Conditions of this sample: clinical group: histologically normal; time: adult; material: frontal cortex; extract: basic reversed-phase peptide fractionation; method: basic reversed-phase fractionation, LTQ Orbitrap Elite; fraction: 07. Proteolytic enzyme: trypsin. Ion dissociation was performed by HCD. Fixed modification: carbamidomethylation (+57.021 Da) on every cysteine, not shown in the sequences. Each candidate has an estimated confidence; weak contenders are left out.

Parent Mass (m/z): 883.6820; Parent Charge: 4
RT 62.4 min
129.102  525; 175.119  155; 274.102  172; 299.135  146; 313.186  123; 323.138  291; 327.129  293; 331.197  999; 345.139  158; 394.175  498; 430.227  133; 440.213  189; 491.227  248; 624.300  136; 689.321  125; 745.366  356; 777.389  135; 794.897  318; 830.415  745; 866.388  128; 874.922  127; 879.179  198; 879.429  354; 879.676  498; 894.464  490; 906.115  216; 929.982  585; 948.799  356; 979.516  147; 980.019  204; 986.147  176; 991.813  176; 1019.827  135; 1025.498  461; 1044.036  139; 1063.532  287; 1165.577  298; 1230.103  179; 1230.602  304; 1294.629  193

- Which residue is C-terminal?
  Residue: arginine (R).

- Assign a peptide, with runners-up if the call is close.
  1. EGSALTEGAKEEGGEEVAKAVLEQEETAAASRER	0.99

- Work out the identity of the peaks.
  830.415 = y15 2+ | 929.982 = y17 2+ | 879.676 = prec-NH3 4+ M+1 | 894.464 = y16 2+ | 1025.498 = y29 3+ | 745.366 = y13 2+ | 948.799 = y27 3+ | 879.429 = prec-NH3 4+ | 794.897 = y14 2+ | 1230.602 = y23 2+ M+1 | 1165.577 = y22 2+ | 327.129 = b4-H2O | 906.115 = y25 3+ | 980.019 = y18 2+ M+1 | 879.179 = prec-H2O 4+ | 1294.629 = y24 2+ | 440.213 = b5-H2O | 1230.103 = y23 2+ | 991.813 = y28 3+ | 274.102 = b3 | 345.139 = b4 | 175.119 = y1 | 979.516 = y18 2+ | 1044.036 = y19 2+ | 624.300 = y11 2+ | 777.389 = y22 3+

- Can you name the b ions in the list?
  b3 and b4.